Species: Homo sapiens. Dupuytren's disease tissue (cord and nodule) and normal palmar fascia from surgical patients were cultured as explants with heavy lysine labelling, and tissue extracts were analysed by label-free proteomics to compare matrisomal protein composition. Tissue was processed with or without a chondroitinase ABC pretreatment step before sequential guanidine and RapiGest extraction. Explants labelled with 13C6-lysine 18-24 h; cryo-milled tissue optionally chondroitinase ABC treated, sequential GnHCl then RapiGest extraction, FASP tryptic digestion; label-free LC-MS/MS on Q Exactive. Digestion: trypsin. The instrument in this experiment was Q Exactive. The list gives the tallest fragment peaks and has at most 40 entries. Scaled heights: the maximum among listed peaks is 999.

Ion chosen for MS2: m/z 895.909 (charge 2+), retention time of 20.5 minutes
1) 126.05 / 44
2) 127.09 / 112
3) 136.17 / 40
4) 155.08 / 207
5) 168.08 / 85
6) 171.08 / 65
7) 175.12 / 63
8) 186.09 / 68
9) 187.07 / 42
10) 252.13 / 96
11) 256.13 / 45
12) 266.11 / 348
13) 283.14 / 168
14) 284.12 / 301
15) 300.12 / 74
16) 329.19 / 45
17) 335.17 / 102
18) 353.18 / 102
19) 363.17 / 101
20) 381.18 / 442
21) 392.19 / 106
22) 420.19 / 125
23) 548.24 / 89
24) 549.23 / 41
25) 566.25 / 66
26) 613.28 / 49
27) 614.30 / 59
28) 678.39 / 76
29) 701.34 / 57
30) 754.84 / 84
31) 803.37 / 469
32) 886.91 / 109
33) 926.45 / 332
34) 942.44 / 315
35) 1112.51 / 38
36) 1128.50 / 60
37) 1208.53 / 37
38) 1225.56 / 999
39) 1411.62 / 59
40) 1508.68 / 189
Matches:
  QGPPGEPGEP[Oxidation]GASGPMGPR | 75%
  QGPPGEP[Oxidation]GEPGASGPMGPR | 25%
Taxon: Homo sapiens
Peak identities (top candidate): 175.12 [y1+] | 329.19 [y3+] | 614.30 [y6+] | 701.34 [y7+] | 942.44 [y10+] | 1128.50 [y12+] | 1225.56 [y13+] | 613.28 [y13++] | 1411.62 [y15+] | 1508.68 [y16+] | 754.84 [y16++] | 803.37 [y17++] | 186.09 [b2+] | 283.14 [b3+] | 566.25 [b6+] | 1208.53 [y13-NH3+] | 168.08 [b2-H2O+] | 266.11 [b3-NH3+] | 363.17 [b4-NH3+] | 420.19 [b5-NH3+] | 548.24 [b6-H2O+] | 549.23 [b6-NH3+] | 886.91 [prec-H2O++] | 127.09 [GP-CO internal] | 155.08 [GP internal] | 171.08 [P[Oxidation]G internal] | 187.07 [GE internal] | 252.13 [GPP internal] | 284.12 [PGE internal] | 300.12 [GEP[Oxidation] internal] | 381.18 [PPGE internal]